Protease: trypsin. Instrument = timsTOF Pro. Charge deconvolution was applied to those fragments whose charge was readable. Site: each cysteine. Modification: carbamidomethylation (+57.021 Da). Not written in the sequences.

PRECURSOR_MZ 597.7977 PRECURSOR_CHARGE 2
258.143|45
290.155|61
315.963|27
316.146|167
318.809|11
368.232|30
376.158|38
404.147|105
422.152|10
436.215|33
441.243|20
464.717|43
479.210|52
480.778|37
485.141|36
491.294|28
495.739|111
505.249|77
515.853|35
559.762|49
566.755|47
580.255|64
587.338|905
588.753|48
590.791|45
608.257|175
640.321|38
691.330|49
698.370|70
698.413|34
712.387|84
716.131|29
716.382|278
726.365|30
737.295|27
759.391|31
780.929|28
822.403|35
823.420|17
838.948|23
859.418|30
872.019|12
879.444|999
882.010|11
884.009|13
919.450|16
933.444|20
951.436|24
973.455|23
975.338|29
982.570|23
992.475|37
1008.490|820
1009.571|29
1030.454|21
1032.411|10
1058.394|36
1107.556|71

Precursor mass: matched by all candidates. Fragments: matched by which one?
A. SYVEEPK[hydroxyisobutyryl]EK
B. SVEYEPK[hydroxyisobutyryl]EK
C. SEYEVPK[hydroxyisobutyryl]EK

Answer: B
Counting the matched b and y ions gives 6 for A, 9 for B and 4 for C.

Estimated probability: 85%
Peak labels: 258.143 [y2-H2O], 316.146 [b3], 404.147 [internal-EYE-H2O], 422.152 [internal-EYE], 479.210 [b4], 495.739 [y7-H2O^2+], 587.338 [y4], 608.257 [b5], 698.370 [y5-H2O], 716.382 [y5], 879.444 [y6], 919.450 [b7], 1008.490 [y7], 1107.556 [y8]